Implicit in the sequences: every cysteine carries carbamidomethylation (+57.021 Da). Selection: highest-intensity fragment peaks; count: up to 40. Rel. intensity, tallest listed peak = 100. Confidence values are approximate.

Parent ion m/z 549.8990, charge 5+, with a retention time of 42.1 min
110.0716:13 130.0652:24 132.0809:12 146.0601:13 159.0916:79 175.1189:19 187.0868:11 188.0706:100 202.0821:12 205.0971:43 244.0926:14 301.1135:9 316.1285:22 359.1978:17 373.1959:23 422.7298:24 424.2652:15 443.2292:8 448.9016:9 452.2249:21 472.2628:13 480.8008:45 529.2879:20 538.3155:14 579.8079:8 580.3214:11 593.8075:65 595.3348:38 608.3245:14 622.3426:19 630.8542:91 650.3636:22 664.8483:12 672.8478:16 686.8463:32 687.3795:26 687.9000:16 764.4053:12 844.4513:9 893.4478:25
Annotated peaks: y1 +R = 175.1189, y8 2+ = 480.8008, y9 2+ +D = 538.3155, y10 2+ +N = 595.3348, y11 2+ +A = 630.8542, b5 = 608.3245, b6 2+ +H = 373.1959, b7 +V = 844.4513, b7 2+ = 422.7298, b8 2+ +V = 472.2628, b9 2+ +N = 529.2879, b10 2+ +E = 593.8075, b11 2+ +W = 686.8463, b15 2+ = 893.4478, y11-NH3 2+ = 622.3426, int. SN = 202.0821, int. NE = 244.0926, int. AND = 301.1135, int. EW = 316.1285, int. SNIH = 452.2249, imm H = 110.0716, imm W = 159.0916
Candidate: HRSNIHVVNEWIANDISSTKIRR
Chance of being right: 0.99
Calculated monoisotopic mass: 2744.4583 Da
Error: +0.1 ppm
Intensity explained: 62%
Taxon: Homo sapiens
Observed mass: 2744.459 Da
Residues whose order the peaks leave open: H1-I5, I16-R22

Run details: The analysed material came from Homo sapiens. The protease used was trypsin. Peptide fragmentation: HCD.